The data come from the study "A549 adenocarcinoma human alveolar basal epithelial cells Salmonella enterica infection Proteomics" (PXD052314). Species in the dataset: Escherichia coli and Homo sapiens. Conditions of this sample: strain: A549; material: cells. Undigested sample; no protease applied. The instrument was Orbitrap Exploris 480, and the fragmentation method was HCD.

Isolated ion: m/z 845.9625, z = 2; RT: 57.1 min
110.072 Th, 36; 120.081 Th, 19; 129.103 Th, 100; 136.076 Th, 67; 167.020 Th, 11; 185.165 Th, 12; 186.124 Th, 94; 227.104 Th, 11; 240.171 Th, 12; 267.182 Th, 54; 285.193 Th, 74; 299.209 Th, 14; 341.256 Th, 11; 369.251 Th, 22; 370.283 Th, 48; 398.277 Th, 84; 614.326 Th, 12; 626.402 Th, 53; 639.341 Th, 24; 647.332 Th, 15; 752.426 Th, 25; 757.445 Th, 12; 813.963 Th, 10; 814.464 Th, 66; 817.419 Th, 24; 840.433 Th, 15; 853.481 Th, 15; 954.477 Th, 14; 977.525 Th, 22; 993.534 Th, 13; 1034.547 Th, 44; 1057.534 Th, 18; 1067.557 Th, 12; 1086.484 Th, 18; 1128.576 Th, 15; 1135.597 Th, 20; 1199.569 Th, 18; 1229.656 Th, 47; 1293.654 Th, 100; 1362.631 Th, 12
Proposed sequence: GKVIPELNGKLTGM(+15.99)AF
Confidence in the match: about even, 45%
Lower-ranked matches: GKVLPELNGKLTGM(+15.99)AF, about even, 45%
Mass alone cannot separate the I and L versions.
Interpreted peaks (best match):
mz,ion
1293.654,y12
186.124,b2
398.277,b4
285.193,b3
267.182,b3-H2O
370.283,a4
1229.656,y12-CH4SO
120.081,immonium F
647.332,y12++
840.433,y8
954.477,y9
299.209,int. GKL
1067.557,y10
341.256,int. KVI
813.963,precursor-CH4SO++
Probably mixed in: SRGDVVNQDDLYQAL [z=2] - b6 614.326, b10 1086.484, b11 1199.569, b12 1362.631